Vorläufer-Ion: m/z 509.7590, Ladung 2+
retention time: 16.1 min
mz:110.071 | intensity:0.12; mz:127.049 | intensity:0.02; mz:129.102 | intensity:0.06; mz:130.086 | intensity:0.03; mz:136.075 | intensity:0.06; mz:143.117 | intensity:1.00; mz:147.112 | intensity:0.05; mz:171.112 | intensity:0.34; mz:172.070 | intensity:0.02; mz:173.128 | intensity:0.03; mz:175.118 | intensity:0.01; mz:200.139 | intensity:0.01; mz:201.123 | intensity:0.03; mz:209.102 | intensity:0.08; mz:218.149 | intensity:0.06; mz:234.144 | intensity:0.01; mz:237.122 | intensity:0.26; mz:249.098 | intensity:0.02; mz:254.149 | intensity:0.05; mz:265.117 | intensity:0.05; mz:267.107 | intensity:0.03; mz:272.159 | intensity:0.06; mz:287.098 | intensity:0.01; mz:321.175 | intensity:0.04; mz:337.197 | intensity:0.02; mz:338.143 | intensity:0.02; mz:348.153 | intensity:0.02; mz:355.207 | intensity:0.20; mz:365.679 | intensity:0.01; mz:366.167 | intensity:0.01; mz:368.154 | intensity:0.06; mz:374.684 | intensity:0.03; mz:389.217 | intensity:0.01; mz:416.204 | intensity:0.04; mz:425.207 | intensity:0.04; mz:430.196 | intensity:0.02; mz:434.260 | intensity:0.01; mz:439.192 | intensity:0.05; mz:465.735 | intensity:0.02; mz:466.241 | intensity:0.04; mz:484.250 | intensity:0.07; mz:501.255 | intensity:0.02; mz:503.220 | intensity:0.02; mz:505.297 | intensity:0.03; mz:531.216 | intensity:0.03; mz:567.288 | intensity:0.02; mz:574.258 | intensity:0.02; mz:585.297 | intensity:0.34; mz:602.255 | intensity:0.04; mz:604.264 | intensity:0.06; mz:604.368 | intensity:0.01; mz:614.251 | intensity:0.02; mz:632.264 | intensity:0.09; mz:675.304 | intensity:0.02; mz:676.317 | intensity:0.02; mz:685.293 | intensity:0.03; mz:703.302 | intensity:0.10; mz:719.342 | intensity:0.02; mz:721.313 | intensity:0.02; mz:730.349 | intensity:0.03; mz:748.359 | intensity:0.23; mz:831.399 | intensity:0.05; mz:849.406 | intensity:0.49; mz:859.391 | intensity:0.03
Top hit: GNDQVAISSK
ID confidence: good
Modifications: none | Formula: C41H71N13O17 | Precursor error: -5.5 ppm | Share of listed intensity explained: 6% | Bond coverage: 8 of 9 | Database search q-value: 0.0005 | From protein: General transcription and DNA repair factor IIH helicase subunit XPD (ERCC2, P18074) | Residues whose order the peaks leave open: G1-N2
Annotation:
y1-H2O: 129.10
y1-NH3: 130.09
y1: 147.11
b2: 172.07
y2: 234.14
b3: 287.10
y3: 321.18
y4: 434.26
y5: 505.30
y6: 604.37

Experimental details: The sample originates from Homo sapiens. Proteins were cut into peptides with trypsin. Fragmentation: HCD; instrument: Orbitrap Exploris 480.